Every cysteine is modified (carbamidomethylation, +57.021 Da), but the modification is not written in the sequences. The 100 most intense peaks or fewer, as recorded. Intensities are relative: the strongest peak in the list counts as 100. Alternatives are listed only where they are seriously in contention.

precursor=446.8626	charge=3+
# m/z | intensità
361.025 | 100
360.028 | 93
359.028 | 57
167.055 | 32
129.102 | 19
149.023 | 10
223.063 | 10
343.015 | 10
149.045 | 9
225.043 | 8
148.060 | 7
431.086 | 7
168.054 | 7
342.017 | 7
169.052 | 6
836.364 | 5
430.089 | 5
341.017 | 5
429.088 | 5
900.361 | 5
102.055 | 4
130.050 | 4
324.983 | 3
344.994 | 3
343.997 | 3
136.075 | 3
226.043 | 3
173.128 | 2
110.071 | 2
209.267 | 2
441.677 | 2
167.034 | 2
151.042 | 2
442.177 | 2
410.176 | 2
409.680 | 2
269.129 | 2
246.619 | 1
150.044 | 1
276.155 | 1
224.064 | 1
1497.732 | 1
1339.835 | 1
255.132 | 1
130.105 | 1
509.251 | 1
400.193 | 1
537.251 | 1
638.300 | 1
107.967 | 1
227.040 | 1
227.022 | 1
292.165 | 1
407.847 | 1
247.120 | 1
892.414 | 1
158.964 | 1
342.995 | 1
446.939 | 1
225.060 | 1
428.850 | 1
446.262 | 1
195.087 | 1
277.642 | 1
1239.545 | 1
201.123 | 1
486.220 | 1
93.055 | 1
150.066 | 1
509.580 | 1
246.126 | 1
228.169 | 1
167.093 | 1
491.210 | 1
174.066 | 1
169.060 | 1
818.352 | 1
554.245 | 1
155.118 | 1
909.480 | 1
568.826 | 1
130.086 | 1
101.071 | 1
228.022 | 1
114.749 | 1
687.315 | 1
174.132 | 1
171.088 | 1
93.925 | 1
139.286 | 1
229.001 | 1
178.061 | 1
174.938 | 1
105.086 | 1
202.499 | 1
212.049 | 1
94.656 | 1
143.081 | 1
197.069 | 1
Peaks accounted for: 148.06 y1+ +E, 276.16 y2+ +K, 554.25 y4+ +DY, 400.19 b3+ +QRD, 537.25 b4+ +H, 269.13 b4++, 638.30 b5+ +T, 900.36 b7+ +M(ox)D, 130.05 y1-H2O+, 836.36 b7-CH4SO+, 441.68 b7-H2O++, 101.07 a1+, 102.06 E immonium, 110.07 H immonium, 136.08 Y immonium, 442.18 b7-H2O++ iso1
Candidates:
- QRDHTM(ox)DYKE	90%
Modified residues: oxidation on M6; Chemical formula: C54H83N17O21S; Monoisotopic mass: 1337.5670 Da; Mass error: -0.8 ppm; Protein's organism: Homo sapiens; Precursor neutral mass: 1337.566 Da; Residues the ladder does not order: Q1-D3

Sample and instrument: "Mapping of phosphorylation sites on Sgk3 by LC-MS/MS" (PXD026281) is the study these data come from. Biological source: Homo sapiens. Sample conditions: strain: HEK 293T cells (expression host); material: purified recombinant Sgk3 protein; extract: GluC digest. The protein sample was treated with Glu-C for digestion. MS used: Q Exactive. Charge deconvolution was applied to those fragments whose charge was readable.